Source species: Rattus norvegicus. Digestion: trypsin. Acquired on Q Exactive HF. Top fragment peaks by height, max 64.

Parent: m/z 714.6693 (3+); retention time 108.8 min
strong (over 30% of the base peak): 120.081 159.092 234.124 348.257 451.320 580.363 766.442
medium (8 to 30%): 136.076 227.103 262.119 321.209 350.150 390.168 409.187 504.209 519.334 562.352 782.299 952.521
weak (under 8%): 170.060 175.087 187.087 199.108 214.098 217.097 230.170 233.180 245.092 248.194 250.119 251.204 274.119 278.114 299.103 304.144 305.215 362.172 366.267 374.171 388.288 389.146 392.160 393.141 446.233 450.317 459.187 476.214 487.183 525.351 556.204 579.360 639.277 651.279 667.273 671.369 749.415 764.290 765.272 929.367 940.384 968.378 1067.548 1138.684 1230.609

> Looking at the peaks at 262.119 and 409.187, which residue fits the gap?
The distance between the peaks is 147.068, which fits the residue mass of phenylalanine (F), 147.068.

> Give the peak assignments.
y1	451.320
y2	580.363
y3	766.442
y4	952.521
y5	1067.548
y6	1230.609
b2	262.119
b3	409.187
y2-H2O	562.352
y3-NH3	749.415
b2-NH3	245.092
b3-NH3	392.160
a2	234.124
internal-PE-CO	199.108
internal-PE	227.103
internal-YN-CO	250.119
internal-YN	278.114
internal-FPE	374.171
internal-PEY	390.168
internal-NYD	393.141
internal-PEYN	504.209
internal-YNYD	556.204
internal-PEYNY	667.273
internal-PEYNYD	782.299
Imm-F	120.081
Imm-Y	136.076
Imm-W	159.092
cleaved tag	305.215

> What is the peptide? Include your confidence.
NFFPEYNYDWWEK(+304.21)
Probability correct: 99%